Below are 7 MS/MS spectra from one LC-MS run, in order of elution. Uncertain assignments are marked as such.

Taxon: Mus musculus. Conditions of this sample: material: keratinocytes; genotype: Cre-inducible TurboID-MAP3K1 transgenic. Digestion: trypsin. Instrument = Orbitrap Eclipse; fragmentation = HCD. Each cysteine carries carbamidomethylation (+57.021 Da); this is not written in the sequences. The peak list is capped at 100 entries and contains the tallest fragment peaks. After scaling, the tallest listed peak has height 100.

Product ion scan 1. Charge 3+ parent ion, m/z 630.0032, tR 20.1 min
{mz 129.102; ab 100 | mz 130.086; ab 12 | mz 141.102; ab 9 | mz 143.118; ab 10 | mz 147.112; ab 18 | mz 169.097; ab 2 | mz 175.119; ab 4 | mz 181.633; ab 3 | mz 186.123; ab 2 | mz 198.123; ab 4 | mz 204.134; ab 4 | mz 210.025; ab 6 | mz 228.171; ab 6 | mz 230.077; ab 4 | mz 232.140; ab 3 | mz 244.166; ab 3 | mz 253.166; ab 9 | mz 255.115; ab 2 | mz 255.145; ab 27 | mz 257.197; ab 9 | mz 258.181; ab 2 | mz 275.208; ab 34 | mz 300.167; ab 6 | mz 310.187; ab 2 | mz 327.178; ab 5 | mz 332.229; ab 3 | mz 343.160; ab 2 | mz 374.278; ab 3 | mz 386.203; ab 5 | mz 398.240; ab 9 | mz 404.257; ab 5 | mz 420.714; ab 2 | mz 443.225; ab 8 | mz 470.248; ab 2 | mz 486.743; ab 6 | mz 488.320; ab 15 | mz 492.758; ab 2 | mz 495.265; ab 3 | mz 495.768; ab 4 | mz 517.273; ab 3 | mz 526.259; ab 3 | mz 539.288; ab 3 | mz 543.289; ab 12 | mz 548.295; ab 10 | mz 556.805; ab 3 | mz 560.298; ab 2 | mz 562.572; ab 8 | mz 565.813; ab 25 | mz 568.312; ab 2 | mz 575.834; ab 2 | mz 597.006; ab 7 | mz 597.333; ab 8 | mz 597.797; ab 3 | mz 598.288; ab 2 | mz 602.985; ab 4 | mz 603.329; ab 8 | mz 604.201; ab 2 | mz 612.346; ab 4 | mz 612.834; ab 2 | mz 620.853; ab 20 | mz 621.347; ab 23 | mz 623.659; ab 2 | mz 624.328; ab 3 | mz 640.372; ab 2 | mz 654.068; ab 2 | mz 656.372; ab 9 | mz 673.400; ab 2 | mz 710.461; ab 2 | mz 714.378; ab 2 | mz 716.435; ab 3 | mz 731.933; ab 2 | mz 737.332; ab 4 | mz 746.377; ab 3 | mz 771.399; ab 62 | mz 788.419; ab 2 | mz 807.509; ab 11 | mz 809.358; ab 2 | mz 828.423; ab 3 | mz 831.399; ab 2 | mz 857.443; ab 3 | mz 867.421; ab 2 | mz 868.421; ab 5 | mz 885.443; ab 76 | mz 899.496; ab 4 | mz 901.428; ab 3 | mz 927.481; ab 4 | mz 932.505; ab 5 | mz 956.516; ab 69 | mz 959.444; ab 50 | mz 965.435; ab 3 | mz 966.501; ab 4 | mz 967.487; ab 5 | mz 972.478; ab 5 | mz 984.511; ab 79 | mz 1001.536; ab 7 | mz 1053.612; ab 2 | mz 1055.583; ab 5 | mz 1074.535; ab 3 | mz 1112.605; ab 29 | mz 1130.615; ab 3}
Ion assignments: 175.119 -> y1+ +R, 771.399 -> y6+, 386.203 -> y6++, 972.478 -> y8+ +NS, 486.743 -> y8++, 543.289 -> y9++ +L, 257.197 -> b2+ +KK, 129.102 -> b2++, 656.372 -> b6+, 857.443 -> b15++, 420.714 -> y7-H2O++, 568.312 -> b5-NH3+, 899.496 -> b8-NH3+, 624.328 -> prec-NH3+++
Shortlist:
* KKAQEAFLNSPLQEER 80%
* KKAQEAFLSNPLQEER 10%
These differ by one swap of neighbours.
Measured neutral mass: 1886.988 Da

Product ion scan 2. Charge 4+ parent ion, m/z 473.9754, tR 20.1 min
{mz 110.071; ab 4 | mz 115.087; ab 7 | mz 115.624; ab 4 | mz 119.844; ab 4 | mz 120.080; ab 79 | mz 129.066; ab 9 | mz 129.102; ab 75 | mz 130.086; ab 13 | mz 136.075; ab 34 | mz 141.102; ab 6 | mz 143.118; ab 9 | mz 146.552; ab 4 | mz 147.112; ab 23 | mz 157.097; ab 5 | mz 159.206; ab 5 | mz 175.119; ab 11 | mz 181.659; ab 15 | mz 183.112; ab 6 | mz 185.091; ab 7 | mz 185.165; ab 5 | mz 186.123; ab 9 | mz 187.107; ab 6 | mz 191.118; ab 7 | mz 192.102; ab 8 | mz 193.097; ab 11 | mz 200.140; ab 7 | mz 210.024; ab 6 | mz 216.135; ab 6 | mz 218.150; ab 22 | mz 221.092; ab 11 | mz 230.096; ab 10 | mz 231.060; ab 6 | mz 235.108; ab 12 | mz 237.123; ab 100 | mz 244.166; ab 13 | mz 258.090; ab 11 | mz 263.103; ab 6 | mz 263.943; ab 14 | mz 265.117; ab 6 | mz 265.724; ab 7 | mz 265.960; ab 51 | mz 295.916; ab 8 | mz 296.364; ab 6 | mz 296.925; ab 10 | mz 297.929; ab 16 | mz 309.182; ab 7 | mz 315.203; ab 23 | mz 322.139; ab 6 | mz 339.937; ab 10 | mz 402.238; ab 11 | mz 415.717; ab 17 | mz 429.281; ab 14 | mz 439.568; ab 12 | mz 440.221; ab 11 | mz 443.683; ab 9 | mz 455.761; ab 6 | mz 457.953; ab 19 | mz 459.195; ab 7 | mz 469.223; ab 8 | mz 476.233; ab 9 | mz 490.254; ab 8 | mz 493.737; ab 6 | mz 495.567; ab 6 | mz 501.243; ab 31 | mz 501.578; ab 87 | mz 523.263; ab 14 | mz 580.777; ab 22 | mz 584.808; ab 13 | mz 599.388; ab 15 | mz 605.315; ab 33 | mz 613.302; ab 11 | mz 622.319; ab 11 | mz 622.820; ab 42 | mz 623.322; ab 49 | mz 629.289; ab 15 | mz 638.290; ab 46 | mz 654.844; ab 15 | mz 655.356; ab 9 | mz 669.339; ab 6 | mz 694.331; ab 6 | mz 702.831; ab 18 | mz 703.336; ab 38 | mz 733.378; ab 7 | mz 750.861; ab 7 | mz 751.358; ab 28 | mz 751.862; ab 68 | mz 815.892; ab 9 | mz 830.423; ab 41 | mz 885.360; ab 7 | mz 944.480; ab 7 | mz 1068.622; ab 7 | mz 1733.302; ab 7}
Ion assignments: 147.112 -> y1+ +K, 218.150 -> y2+ +A, 315.203 -> y3+ +P, 402.238 -> y4+ +S, 309.182 -> y6++ +SK, 622.319 -> y11++, 750.861 -> y13++ +PC, 265.117 -> b2+ +TY, 322.139 -> b3+ +G, 129.102 -> y1-H2O+, 130.086 -> y1-NH3+, 200.140 -> y2-H2O+, 613.302 -> y11-H2O++, 237.123 -> a2+, 136.075 -> imm(Y)
Shortlist:
* TYGAPCPREEDSKSPAK 99%
PTMs: only the fixed ones
Formula: C79H125N23O29S
Backbone bonds with an ion: 9 of 16
Protein's organism: Mus musculus
Measured neutral mass: 1891.872 Da
Residues the ladder does not order: T1-Y2, P5-C6, P7-D11, S12-K13

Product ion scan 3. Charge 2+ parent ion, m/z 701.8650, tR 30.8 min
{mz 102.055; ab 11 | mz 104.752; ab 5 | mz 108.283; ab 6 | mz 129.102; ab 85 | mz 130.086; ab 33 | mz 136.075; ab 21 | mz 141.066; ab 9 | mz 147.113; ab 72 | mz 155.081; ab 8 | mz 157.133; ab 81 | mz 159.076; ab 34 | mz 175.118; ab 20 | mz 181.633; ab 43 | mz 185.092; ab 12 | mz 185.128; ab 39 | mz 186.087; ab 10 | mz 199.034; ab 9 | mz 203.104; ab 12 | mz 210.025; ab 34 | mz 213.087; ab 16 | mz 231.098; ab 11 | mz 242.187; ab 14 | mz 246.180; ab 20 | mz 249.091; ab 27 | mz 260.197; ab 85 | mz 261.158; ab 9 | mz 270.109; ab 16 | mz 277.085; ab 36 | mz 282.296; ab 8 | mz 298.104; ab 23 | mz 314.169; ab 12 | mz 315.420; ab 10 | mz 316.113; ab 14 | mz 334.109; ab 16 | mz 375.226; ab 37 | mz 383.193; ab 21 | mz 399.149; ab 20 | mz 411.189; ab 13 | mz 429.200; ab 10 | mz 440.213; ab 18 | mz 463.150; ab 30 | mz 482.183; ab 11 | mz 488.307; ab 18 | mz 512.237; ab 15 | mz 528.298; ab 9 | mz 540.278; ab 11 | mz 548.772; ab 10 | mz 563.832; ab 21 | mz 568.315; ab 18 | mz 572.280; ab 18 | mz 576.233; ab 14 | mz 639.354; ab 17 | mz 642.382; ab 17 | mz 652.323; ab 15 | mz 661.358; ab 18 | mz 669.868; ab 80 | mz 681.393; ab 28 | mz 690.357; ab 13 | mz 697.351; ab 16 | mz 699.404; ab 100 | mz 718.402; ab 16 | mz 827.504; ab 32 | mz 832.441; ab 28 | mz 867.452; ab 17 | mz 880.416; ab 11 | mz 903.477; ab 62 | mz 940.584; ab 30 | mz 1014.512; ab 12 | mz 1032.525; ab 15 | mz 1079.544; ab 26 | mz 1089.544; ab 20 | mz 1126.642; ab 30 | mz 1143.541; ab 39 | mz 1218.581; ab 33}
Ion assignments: 147.113 -> y1+ +K, 260.197 -> y2+ +I, 375.226 -> y3+ +D, 488.307 -> y4+ +I, 642.382 -> y6+ +PG, 699.404 -> y7+ +G, 827.504 -> y8+ +K, 940.584 -> y9+ +L, 1126.642 -> y11+ +GE, 563.832 -> y11++, 277.085 -> b2+ +M(+15.99)E, 334.109 -> b3+ +G, 463.150 -> b4+ +E, 576.233 -> b5+ +L, 1143.541 -> b11+, 572.280 -> b11++, 129.102 -> y1-H2O+, 130.086 -> y1-NH3+, 242.187 -> y2-H2O+, 528.298 -> y5-NH3+, 681.393 -> y7-H2O+, 213.087 -> b2-CH4SO+, 270.109 -> b3-CH4SO+, 399.149 -> b4-CH4SO+, 512.237 -> b5-CH4SO+, 697.351 -> b7-CH4SO+, 1079.544 -> b11-CH4SO+, 249.091 -> a2+, 669.868 -> prec-CH4SO++, 298.104 -> EGE-H2O internal, 316.113 -> EGE internal, 383.193 -> PGID internal, 429.200 -> EGEL internal, 102.055 -> imm(E)
Shortlist:
* M(+15.99)EGELKGPGIDIK 99%
PTMs: oxidation on M1
Formula: C60H103N15O21S
Backbone bonds with an ion: 10 of 12
Protein's organism: Mus musculus
Measured neutral mass: 1401.715 Da
Residues the ladder does not order: M1-E2, P8-G9

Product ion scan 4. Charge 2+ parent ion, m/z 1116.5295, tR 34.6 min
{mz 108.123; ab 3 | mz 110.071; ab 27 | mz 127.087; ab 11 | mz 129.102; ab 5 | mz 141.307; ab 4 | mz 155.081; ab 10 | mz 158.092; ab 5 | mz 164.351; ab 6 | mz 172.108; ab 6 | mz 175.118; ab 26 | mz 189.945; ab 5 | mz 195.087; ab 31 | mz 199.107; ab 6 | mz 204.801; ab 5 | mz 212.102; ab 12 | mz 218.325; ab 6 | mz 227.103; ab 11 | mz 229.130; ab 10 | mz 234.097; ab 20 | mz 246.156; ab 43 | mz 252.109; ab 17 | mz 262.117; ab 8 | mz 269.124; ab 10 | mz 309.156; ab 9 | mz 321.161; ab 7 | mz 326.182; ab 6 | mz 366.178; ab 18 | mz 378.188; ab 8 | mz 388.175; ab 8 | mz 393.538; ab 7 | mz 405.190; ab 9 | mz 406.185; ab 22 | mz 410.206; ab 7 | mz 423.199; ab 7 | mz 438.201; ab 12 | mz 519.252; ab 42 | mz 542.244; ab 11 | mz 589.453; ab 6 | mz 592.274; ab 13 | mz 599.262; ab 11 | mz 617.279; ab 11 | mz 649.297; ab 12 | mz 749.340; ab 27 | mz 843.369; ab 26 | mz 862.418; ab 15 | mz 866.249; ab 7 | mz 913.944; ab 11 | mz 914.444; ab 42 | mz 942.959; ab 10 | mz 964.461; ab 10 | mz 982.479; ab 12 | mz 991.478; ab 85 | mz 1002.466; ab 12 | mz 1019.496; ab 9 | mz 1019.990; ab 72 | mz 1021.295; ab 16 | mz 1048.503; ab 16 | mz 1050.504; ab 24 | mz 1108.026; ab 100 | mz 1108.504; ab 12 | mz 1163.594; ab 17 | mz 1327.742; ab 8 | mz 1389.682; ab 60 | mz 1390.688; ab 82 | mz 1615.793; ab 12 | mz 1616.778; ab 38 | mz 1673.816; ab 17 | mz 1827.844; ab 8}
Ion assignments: 175.118 -> y1+ +R, 246.156 -> y2+ +A, 519.252 -> y5+ +GSE, 749.340 -> y7+ +TE, 862.418 -> y8+ +I, 1050.504 -> y10+ +ST, 1163.594 -> y11+ +L, 1389.682 -> y13+ +PE, 1615.793 -> y15+ +PE, 913.944 -> y18++ +PGG, 1019.496 -> y21++ +GPG, 195.087 -> b2+ +HG, 252.109 -> b3+ +G, 406.185 -> b5+ +PG, 617.279 -> b8+ +PGG, 843.369 -> b10+ +PE, 158.092 -> y1-NH3+, 229.130 -> y2-NH3+, 982.479 -> y20-NH3++, 234.097 -> b3-H2O+, 388.175 -> b5-H2O+, 542.244 -> b7-H2O+, 599.262 -> b8-H2O+, 378.188 -> a5+, 1108.026 -> prec-NH3++, 127.087 -> GP-CO internal, 155.081 -> GP internal, 199.107 -> PE-CO internal, 212.102 -> GGP internal, 227.103 -> PE internal, 269.124 -> GGPG internal, 309.156 -> GPGP internal, 366.178 -> PGPGG internal, 438.201 -> PGGPE internal, 110.071 -> imm(H), 1390.688 -> y13+ 13C
Shortlist:
* HGGPGPGGPEPELSTITEGSEAR 99%
PTMs: none
Formula: C93H146N28O36
Backbone bonds with an ion: 12 of 22
Protein's organism: Mus musculus
Measured neutral mass: 2231.044 Da
Residues the ladder does not order: H1-G2, P4-G5, P6-G8, P9-E10, P11-E12, S14-T15, T17-E18, G19-E21

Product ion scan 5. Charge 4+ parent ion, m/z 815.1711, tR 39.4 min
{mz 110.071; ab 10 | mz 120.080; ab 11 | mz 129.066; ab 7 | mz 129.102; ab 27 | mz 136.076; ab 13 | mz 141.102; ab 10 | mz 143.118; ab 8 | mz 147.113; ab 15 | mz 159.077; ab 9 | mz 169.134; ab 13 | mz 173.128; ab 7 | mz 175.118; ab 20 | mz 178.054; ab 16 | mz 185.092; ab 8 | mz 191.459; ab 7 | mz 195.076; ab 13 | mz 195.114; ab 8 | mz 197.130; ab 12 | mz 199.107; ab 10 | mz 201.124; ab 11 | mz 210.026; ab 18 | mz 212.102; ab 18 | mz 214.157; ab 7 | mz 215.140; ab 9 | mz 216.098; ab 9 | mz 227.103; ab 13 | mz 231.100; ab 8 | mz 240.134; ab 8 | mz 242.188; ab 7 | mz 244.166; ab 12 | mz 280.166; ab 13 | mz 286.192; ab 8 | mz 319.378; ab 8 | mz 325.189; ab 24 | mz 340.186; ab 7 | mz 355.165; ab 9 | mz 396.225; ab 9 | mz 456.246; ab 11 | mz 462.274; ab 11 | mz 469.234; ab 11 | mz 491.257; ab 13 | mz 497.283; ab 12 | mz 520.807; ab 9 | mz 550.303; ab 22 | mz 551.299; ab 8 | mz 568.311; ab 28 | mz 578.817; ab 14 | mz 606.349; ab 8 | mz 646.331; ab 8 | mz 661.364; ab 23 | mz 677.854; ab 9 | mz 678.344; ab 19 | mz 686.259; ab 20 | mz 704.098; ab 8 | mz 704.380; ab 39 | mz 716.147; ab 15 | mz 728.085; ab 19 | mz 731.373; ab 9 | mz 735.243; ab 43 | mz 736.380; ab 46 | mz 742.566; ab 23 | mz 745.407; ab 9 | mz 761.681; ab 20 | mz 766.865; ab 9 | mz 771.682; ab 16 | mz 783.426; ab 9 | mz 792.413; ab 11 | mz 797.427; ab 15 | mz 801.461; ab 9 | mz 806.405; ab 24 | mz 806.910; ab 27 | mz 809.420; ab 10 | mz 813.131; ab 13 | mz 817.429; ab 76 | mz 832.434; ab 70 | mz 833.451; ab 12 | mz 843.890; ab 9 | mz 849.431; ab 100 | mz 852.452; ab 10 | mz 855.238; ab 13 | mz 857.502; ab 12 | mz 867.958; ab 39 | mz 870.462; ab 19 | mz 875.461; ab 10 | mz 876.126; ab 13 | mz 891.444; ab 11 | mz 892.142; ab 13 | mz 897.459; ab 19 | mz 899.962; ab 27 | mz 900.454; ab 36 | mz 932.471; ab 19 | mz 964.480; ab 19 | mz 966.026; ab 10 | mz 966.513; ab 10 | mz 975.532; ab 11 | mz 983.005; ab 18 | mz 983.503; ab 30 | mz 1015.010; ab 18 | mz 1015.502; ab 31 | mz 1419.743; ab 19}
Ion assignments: 175.118 -> y1+ +R, 497.283 -> y5+, 578.817 -> y11++, 736.380 -> y14++ +PAM(+15.99), 491.257 -> y14+++, 849.431 -> y16++ +PE, 899.962 -> y17++ +T, 964.480 -> y18++ +E, 1015.010 -> y19++ +T, 897.459 -> y26+++, 568.311 -> b6+, 833.451 -> b9+ +PPA, 704.380 -> y14-CH4SO++, 817.429 -> y16-CH4SO++, 867.958 -> y17-CH4SO++, 891.444 -> y17-NH3++, 932.471 -> y18-CH4SO++, 983.005 -> y19-CH4SO++, 550.303 -> b6-H2O+, 325.189 -> PVQ internal, 396.225 -> APVQ internal, 462.274 -> PPAPV internal, 136.076 -> imm(Y), 983.503 -> y19-CH4SO++ 13C
Shortlist:
* TAPVQAPPAPVTVTETPEPAM(+15.99)PSGVYRPPGAR 90%
PTMs: oxidation on M21
Formula: C144H229N39O45S
Backbone bonds with an ion: 10 of 31
Protein's organism: Mus musculus
Measured neutral mass: 3256.655 Da
Residues the ladder does not order: T1-A6, P7-A9, P10-V13, P17-E18, P19-M21, P22-R27, P28-A31

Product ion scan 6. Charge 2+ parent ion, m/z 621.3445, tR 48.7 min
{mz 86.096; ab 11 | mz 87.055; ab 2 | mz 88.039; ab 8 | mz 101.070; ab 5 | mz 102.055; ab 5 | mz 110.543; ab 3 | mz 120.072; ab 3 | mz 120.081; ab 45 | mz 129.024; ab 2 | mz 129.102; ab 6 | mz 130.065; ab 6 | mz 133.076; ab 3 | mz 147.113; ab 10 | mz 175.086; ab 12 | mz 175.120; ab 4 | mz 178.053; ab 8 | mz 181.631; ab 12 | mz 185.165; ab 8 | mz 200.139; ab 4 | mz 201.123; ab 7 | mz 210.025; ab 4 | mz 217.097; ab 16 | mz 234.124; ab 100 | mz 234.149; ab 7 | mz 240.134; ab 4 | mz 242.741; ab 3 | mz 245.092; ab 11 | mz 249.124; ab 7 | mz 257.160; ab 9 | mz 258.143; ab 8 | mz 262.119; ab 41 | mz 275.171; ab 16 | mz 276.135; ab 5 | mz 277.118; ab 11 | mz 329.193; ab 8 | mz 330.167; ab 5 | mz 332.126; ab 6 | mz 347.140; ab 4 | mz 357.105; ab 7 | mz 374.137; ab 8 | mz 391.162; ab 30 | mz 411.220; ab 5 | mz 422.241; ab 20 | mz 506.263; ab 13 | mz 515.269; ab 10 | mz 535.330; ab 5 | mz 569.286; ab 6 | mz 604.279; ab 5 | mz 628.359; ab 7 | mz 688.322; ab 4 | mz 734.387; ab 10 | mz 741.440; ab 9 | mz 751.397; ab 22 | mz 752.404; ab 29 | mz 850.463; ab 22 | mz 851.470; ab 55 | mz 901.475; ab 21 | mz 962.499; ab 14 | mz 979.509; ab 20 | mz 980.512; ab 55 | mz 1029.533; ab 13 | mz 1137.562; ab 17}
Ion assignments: 175.120 -> y1+ +R, 329.193 -> y3+ +GP, 515.269 -> y4+ +W, 628.359 -> y5+ +L, 741.440 -> y6+ +L, 901.475 -> y7+ +C, 1029.533 -> y8+ +Q, 185.165 -> a2+, 86.096 -> imm(L/I), 101.070 -> imm(Q)
Shortlist:
* VLQCLLWGPR 90%
PTMs: only the fixed ones
Formula: C57H92N16O13S
Backbone bonds with an ion: 7 of 9
Protein's organism: Mus musculus
Measured neutral mass: 1240.674 Da
Residues the ladder does not order: V1-L2, G8-P9
Likely also present: NFEVESLFQK [z=2] - 147.113 -> y1+, 262.119 -> b2+, 275.171 -> y2+, 391.162 -> b3+, 422.241 -> y3+, 751.397 -> y6+, 979.509 -> y8+

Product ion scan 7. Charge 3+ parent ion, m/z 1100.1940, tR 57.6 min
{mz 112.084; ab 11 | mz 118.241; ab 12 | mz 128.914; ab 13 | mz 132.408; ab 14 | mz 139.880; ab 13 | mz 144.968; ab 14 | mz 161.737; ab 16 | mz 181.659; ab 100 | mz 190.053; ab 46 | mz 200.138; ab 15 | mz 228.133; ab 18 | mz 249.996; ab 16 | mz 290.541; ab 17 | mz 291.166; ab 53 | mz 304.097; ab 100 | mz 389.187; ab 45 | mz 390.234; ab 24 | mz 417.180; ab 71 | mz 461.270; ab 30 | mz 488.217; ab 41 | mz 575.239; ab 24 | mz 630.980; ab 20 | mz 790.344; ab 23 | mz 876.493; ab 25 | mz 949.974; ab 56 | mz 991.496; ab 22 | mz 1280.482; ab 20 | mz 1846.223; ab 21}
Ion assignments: 291.166 -> y3+ +GSK, 390.234 -> y4+ +V, 461.270 -> y5+ +A, 991.496 -> y10+, 190.053 -> b1+ +(+42.01)-M(+15.99), 304.097 -> b2+ +N, 417.180 -> b3+ +L, 488.217 -> b4+ +A, 575.239 -> b5+ +S, 790.344 -> b7+ +QS, 389.187 -> a3+, 200.138 -> NL-CO internal, 228.133 -> NL internal
Shortlist:
* (+42.01)-M(+15.99)NLASQSGEAGAGQLLFANFNQDNTSLAVGSK 90%
PTMs: acetylation on the N-terminus and oxidation on M1
Formula: C139H220N40O51S
Backbone bonds with an ion: 10 of 31
Protein's organism: Mus musculus
Measured neutral mass: 3297.560 Da
Residues the ladder does not order: Q6-S7, G8-Q22, D23-L27, G30-K32